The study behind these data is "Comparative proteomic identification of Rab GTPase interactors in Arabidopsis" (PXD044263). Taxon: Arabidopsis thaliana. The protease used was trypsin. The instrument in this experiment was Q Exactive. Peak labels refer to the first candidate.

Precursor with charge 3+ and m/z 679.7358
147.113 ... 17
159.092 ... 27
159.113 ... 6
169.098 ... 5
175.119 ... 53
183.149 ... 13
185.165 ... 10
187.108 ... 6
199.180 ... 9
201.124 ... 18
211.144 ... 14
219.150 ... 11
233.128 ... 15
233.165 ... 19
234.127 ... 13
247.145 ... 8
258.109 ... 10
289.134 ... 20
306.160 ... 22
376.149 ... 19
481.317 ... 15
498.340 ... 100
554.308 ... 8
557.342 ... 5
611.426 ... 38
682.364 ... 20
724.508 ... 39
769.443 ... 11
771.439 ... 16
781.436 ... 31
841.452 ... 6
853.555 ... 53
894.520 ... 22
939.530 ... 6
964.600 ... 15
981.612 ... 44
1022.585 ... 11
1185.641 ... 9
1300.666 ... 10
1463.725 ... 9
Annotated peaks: {"y4": 498.340, "y7": 853.555, "y1": 175.119, "y8": 981.612, "y6": 724.508, "y5": 611.426, "b2": 201.124, "y4-NH3": 481.317, "IP internal": 211.144, "IP-CO internal": 183.149, "QE internal": 258.109, "VS internal": 187.108, "VS-CO internal": 159.113, "VS-H2O internal": 169.098}
Best candidate: ISKEVVDVSVQELIPLLR - 90%
Mods: none; Chemical formula: C92H161N23O28; Calculated monoisotopic mass: 2036.1881 Da; Precursor error: -1.3 ppm; Share of listed intensity explained: 53%; Bonds covered: 7 of 17; Neutral mass: 2036.186 Da; Order not shown by the fragments: I1-S2, K3-V10, P15-L17